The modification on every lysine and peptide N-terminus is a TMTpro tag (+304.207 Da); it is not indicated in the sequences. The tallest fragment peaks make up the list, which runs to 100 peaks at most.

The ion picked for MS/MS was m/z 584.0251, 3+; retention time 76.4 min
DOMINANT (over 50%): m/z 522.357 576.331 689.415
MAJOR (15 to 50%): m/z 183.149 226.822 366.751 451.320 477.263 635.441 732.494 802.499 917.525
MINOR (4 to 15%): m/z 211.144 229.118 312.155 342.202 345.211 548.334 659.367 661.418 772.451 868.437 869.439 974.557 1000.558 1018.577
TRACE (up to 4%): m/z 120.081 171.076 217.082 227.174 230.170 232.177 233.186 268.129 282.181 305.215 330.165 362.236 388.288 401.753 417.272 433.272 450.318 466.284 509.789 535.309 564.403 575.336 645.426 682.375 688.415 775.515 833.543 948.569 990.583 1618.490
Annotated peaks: 451.320 (y1), 522.357 (y2), 635.441 (y3), 732.494 (y4), 366.751 (y4²⁺), 833.543 (y5), 417.272 (y5²⁺), 948.569 (y6), 362.236 (b1), 477.263 (b2), 576.331 (b3), 689.415 (b4), 802.499 (b5), 917.525 (b6), 1018.577 (b7), 1000.558 (b7-H2O), 548.334 (a3), 661.418 (a4), 990.583 (a7), 183.149 (int. PL-CO), 211.144 (int. PL), 217.082 (int. DT), 227.174 (int. IL), 229.118 (int. LD), 282.181 (int. PLA), 312.155 (int. LDT-H2O), 330.165 (int. LDT), 342.202 (int. ILD), 305.215 (cleaved tag)
Peptide call: GDVILDTPLAK - 99%
Mods: only the fixed ones
Elemental formula: C67[13C]14H138N14[15N]4O23
Cleavages seen: 10 of 10
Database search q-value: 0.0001
Neutral mass: 1749.053 Da

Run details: For digestion, trypsin was used. Acquisition was done on Orbitrap Fusion Lumos.